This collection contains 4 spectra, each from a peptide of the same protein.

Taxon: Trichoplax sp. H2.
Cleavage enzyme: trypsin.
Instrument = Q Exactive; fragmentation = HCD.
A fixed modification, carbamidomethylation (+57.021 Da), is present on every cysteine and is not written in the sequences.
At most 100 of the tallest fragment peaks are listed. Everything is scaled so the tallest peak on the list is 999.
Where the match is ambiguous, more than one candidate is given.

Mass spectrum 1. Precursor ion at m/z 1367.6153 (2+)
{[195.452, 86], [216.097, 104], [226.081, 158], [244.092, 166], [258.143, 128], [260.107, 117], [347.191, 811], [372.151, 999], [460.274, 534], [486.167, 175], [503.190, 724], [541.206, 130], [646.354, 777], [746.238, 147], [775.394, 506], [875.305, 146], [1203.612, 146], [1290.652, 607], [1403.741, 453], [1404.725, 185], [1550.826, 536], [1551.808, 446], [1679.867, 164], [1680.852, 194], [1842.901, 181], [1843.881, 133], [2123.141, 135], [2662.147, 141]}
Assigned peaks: 347.191 is y3 +AEK; 460.274 is y4 +I; 646.354 is y5 +W; 775.394 is y6 +E; 1203.612 is y10; 1290.652 is y11 +S; 1403.741 is y12 +L; 1679.867 is y14 +EF; 1842.901 is y15 +Y; 244.092 is b2 +NE; 372.151 is b3 +Q; 503.190 is b4 +M; 258.143 is y2-H2O; 226.081 is b2-H2O; 486.167 is b4-NH3; 746.238 is b6-NH3; 216.097 is a2; 260.107 is internal QM
Rank 1: NEQMMEEYEFLSSDLLEWIAEK
How sure: 0.99
Also possible: none close

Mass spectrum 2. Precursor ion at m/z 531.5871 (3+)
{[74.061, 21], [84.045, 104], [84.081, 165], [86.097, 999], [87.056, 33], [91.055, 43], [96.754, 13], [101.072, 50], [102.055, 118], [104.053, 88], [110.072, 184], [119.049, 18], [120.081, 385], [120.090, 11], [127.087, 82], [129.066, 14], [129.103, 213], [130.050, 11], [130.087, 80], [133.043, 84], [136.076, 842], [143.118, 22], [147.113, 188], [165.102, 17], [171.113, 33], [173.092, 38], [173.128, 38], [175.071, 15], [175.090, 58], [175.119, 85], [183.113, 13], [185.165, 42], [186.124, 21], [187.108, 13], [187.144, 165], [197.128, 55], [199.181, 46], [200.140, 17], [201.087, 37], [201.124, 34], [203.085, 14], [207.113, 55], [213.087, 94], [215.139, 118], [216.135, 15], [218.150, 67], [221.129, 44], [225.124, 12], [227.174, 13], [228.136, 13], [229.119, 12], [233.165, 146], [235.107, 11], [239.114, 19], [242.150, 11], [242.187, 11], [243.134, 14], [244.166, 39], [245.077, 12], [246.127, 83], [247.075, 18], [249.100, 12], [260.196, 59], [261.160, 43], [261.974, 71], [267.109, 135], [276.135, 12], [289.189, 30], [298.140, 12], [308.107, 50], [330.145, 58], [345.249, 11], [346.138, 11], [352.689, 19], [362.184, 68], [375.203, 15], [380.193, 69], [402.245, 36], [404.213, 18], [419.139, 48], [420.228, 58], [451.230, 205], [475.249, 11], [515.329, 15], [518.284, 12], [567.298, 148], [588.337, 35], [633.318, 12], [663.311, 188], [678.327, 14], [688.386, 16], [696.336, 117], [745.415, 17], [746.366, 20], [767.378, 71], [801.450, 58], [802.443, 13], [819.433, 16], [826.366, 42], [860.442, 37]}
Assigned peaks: 147.113 is y1 +K; 74.061 is y1++; 260.196 is y2 +I; 420.228 is y3 +C; 567.298 is y4 +F; 696.336 is y5 +E; 767.378 is y6 +A; 267.109 is b2 +HE; 380.193 is b3 +L; 451.230 is b4 +A; 663.311 is b6 +PD; 826.366 is b7 +Y; 129.103 is y1-H2O; 130.087 is y1-NH3; 242.187 is y2-H2O; 678.327 is y5-H2O; 249.100 is b2-H2O; 362.184 is b3-H2O; 239.114 is a2; 173.092 is internal AE-CO; 201.087 is internal AE; 207.113 is internal YA-CO; 213.087 is internal PD; 215.139 is internal EL-CO; 225.124 is internal EL-H2O; 235.107 is internal YA; 243.134 is internal EL; 308.107 is internal FC; 84.045 is immonium E-H2O; 84.081 is immonium K-NH3; 86.097 is immonium L/I; 102.055 is immonium E; 110.072 is immonium H; 120.081 is immonium F; 133.043 is immonium C(cam); 136.076 is immonium Y
Rank 1: HELAPDYAEFCIK
How sure: 0.99
Also possible: none close

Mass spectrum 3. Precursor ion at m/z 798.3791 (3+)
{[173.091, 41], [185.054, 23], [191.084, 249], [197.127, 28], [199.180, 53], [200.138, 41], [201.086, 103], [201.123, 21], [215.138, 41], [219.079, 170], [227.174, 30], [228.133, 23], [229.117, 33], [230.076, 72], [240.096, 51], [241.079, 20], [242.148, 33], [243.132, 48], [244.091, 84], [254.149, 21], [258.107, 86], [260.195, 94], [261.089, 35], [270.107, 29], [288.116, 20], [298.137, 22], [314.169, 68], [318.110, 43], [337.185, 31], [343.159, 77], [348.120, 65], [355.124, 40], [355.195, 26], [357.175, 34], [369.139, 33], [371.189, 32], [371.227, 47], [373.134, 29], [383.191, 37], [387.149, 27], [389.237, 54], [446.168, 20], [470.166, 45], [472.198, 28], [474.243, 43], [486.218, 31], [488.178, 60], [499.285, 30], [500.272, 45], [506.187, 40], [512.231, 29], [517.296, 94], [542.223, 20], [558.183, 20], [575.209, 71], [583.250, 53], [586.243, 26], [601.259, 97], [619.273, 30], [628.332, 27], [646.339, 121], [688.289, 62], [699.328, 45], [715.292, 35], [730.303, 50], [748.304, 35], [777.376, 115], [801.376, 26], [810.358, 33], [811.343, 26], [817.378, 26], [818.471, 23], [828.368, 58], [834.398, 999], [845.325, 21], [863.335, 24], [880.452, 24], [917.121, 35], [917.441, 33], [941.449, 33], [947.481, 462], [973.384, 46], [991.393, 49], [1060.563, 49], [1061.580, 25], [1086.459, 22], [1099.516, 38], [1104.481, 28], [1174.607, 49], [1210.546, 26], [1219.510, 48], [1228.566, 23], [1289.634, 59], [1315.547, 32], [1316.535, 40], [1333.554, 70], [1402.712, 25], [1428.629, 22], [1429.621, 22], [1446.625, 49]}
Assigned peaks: 260.195 is y2 +IK; 389.237 is y3 +E; 517.296 is y4 +Q; 646.339 is y5 +E; 777.376 is y6 +M; 834.398 is y7 +G; 947.481 is y8 +L; 474.243 is y8++; 1060.563 is y9 +L; 1174.607 is y10 +N; 1289.634 is y11 +D; 1402.712 is y12 +L; 219.079 is b2 +SM; 348.120 is b3 +E; 506.187 is b5 +GT; 619.273 is b6 +L; 863.335 is b8 +ED; 991.393 is b9 +Q; 1104.481 is b10 +L; 1219.510 is b11 +D; 1333.554 is b12 +N; 1446.625 is b13 +L; 371.227 is y3-H2O; 499.285 is y4-H2O; 500.272 is y4-NH3; 628.332 is y5-H2O; 817.378 is y7-NH3; 488.178 is b5-H2O; 601.259 is b6-H2O; 730.303 is b7-H2O; 845.325 is b8-H2O; 973.384 is b9-H2O; 1315.547 is b12-H2O; 1316.535 is b12-NH3; 1428.629 is b13-H2O; 191.084 is a2; 197.127 is internal TL-H2O; 199.180 is internal LL-CO; 200.138 is internal NL-CO; 201.123 is internal LD-CO; 215.138 is internal TL; 227.174 is internal LL; 228.133 is internal NL; 229.117 is internal LD; 230.076 is internal DN; 240.096 is internal EQ-H2O; 242.148 is internal QL; 243.132 is internal LE; 244.091 is internal DQ; 258.107 is internal EQ; 261.089 is internal ME; 270.107 is internal EGT-H2O; 288.116 is internal EGT; 318.110 is internal MEG; 343.159 is internal LDN; 355.124 is internal EDQ-H2O; 357.175 is internal DQL; 369.139 is internal EQE-H2O; 371.189 is internal QEI; 373.134 is internal EDQ; 387.149 is internal EQE; 446.168 is internal GMEQ; 472.198 is internal DQLD; 486.218 is internal LEDQ; 1429.621 is b13-H2O iso1
Rank 1: SMEGTLEDQLDNLLGMEQEIK
How sure: 0.99
Also possible: none close

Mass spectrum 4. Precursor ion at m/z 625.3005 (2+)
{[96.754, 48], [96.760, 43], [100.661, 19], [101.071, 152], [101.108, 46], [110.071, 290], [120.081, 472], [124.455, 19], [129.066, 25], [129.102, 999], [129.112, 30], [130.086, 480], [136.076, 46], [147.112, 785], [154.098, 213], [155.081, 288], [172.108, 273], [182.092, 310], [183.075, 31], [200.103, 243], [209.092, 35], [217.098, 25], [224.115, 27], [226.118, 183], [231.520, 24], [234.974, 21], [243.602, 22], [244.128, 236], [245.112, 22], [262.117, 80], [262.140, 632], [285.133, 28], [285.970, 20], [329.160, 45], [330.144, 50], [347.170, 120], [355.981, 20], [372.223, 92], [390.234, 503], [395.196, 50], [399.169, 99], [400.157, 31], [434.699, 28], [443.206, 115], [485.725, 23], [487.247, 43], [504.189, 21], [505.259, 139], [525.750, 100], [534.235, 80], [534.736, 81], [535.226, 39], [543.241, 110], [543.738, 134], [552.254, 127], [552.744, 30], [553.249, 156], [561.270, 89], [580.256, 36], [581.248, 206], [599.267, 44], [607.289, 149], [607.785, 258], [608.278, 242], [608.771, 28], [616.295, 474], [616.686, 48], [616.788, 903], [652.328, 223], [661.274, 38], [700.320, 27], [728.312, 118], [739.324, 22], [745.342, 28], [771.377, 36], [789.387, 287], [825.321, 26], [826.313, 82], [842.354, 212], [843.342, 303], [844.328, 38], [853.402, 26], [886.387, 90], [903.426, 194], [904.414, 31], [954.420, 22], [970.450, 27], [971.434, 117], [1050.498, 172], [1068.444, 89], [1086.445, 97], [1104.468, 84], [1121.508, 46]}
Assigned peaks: 147.112 is y1 +K; 262.140 is y2 +D; 390.234 is y3 +K; 505.259 is y4 +D; 652.328 is y5 +F; 789.387 is y6 +H; 395.196 is y6++; 903.426 is y7 +N; 1050.498 is y8 +F; 525.750 is y8++; 561.270 is y9++ +A; 200.103 is b2 +QA; 347.170 is b3 +F; 745.342 is b6 +NHF; 129.102 is y1-H2O; 130.086 is y1-NH3; 244.128 is y2-H2O; 245.112 is y2-NH3; 372.223 is y3-H2O; 487.247 is y4-H2O; 771.377 is y6-H2O; 182.092 is b2-H2O; 183.075 is b2-NH3; 329.160 is b3-H2O; 330.144 is b3-NH3; 443.206 is b4-H2O; 580.256 is b5-H2O; 581.248 is b5-NH3; 728.312 is b6-NH3; 842.354 is b7-H2O; 843.342 is b7-NH3; 970.450 is b8-H2O; 971.434 is b8-NH3; 485.725 is b8-H2O++; 543.241 is b9-H2O++; 543.738 is b9-NH3++; 101.071 is a1; 172.108 is a2; 616.295 is precursor-H2O++; 616.788 is precursor-NH3++; 262.117 is internal FN; 285.133 is internal HF; 400.157 is internal HFD; 101.108 is immonium K; 110.071 is immonium H; 120.081 is immonium F
Rank 1: QAFNHFDKDK
How sure: 0.99
Also possible: none close

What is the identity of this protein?
Alpha-actinin (TRIADDRAFT_37811, B3S0V2, Trichoplax adhaerens).

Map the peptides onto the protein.
NEQMMEEYEFLSSDLLEWIAEK (268-289), SMEGTLEDQLDNLLGMEQEIK (648-668), QAFNHFDKDK (742-751), HELAPDYAEFCIK (838-850).

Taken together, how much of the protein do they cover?
66 of 880 residues covered (8%).